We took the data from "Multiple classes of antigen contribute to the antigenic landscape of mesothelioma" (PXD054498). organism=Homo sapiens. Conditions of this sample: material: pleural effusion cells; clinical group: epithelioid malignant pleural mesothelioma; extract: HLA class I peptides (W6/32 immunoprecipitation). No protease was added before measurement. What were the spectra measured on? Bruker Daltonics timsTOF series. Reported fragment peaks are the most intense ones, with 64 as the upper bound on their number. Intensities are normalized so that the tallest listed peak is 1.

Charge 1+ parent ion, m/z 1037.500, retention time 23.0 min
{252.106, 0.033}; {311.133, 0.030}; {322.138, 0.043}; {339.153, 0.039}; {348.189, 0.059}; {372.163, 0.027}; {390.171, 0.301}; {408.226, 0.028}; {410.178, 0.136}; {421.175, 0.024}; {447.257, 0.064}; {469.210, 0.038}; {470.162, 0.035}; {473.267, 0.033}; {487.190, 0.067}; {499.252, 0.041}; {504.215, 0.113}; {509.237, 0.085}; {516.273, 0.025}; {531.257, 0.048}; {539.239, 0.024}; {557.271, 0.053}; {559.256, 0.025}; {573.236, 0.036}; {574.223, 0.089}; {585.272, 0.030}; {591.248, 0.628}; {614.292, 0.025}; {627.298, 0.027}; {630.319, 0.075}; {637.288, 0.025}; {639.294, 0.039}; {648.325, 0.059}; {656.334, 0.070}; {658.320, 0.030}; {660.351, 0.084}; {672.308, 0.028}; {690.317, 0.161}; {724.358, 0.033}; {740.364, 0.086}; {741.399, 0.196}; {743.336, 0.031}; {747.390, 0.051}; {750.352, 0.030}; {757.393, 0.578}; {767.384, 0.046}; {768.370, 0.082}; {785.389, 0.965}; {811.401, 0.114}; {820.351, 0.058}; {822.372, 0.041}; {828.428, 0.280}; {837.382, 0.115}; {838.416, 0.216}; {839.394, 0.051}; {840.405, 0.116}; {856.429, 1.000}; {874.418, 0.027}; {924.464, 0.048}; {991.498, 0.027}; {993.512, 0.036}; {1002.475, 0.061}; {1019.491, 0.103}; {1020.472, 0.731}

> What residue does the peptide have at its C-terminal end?
Tyrosine, symbol Y.

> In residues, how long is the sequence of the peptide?
9 residues long.

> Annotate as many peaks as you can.
390.171 (y3 +HAY) | 504.215 (y4 +N) | 591.248 (y5 +S) | 690.317 (y6 +V) | 837.382 (y7 +F) | 348.189 (b3 +SLF) | 447.257 (b4 +V) | 648.325 (b6 +SN) | 785.389 (b7 +H) | 856.429 (b8 +A) | 372.163 (y3-H2O) | 487.190 (y4-NH3) | 573.236 (y5-H2O) | 574.223 (y5-NH3) | 672.308 (y6-H2O) | 820.351 (y7-NH3) | 516.273 (b5-H2O) | 630.319 (b6-H2O) | 767.384 (b7-H2O) | 768.370 (b7-NH3) | 838.416 (b8-H2O) | 839.394 (b8-NH3) | 757.393 (a7) | 828.428 (a8) | 1019.491 (precursor-H2O) | 1020.472 (precursor-NH3) | 252.106 (internal NH) | 410.178 (internal SNHA)

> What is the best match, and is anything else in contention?
SLFVSNHAY - 0.99

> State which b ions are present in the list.
b3, b4, b6, b7 and b8.

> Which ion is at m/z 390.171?
The ion observed at m/z 390.171 is y3. It represents the last 3 residues (HAY), charge 1+.

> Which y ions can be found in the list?
y3, y4, y5, y6 and y7.